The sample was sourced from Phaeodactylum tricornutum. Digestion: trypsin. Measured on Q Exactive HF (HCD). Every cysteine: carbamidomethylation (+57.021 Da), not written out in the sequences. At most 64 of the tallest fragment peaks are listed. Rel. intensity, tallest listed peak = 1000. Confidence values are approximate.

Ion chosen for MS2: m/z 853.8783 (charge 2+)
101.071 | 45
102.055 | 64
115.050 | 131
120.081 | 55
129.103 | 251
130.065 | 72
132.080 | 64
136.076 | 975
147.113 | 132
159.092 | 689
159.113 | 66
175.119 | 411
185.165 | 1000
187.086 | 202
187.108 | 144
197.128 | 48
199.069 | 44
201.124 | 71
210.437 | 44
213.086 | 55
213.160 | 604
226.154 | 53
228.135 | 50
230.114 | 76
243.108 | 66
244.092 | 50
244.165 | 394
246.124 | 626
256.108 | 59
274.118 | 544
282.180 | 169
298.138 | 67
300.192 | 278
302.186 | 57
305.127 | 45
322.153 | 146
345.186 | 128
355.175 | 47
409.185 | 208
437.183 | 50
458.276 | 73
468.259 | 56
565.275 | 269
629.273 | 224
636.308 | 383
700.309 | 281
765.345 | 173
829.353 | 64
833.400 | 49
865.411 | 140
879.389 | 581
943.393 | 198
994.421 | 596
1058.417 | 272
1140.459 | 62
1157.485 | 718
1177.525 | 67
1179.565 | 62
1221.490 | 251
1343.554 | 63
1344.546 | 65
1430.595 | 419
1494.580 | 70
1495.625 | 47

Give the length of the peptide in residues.
14 residues long.

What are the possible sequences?
LVSWYDNEAGYSM(ox)R
ID confidence: 99%

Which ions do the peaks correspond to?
{"175.119": "y1", "322.153": "y2", "409.185": "y3", "629.273": "y5", "700.309": "y6", "829.353": "y7", "943.393": "y8", "1058.417": "y9", "1221.490": "y10", "1494.580": "y12", "213.160": "b2", "300.192": "b3", "305.127": "y2-NH3", "345.186": "y3-CH4SO", "565.275": "y5-CH4SO", "636.308": "y6-CH4SO", "879.389": "y8-CH4SO", "994.421": "y9-CH4SO", "1157.485": "y10-CH4SO", "1430.595": "y12-CH4SO", "282.180": "b3-H2O", "468.259": "b4-H2O", "185.165": "a2", "159.113": "int VS-CO", "187.108": "int VS", "244.092": "int NE", "246.124": "int SW-CO", "256.108": "int SW-H2O", "274.118": "int SW", "437.183": "int SWY", "102.055": "Imm-E", "136.076": "Imm-Y", "159.092": "Imm-W"}